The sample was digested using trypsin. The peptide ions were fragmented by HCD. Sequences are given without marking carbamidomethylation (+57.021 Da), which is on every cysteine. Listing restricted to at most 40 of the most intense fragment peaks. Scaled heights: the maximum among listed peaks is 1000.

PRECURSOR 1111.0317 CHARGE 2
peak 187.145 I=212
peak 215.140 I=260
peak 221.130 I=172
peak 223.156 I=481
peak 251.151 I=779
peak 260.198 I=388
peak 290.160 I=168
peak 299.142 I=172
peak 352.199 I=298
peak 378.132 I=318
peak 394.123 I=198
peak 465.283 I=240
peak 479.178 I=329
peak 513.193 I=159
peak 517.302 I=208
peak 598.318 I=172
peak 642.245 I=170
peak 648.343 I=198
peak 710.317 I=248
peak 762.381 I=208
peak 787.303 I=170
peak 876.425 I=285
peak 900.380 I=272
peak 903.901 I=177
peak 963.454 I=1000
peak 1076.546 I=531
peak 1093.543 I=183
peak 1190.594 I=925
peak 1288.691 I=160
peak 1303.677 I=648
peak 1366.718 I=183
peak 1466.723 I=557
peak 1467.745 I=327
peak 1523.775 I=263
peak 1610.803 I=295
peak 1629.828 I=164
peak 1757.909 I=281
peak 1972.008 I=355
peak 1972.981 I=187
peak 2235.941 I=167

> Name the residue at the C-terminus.
K = lysine.

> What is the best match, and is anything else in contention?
{"ITFDDYYLNLSNNMEQLK": "99%"}

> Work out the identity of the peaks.
187.145 = a2; 215.140 = b2; 260.198 = y2; 378.132 = int FDD; 479.178 = int TFDD; 517.302 = y4; 648.343 = y5; 762.381 = y6; 876.425 = y7; 900.380 = b7-H2O; 963.454 = y8; 1076.546 = y9; 1190.594 = y10; 1303.677 = y11; 1466.723 = y12

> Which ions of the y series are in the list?
y2, y4, y5, y6, y7, y8, y9, y10, y11 and y12.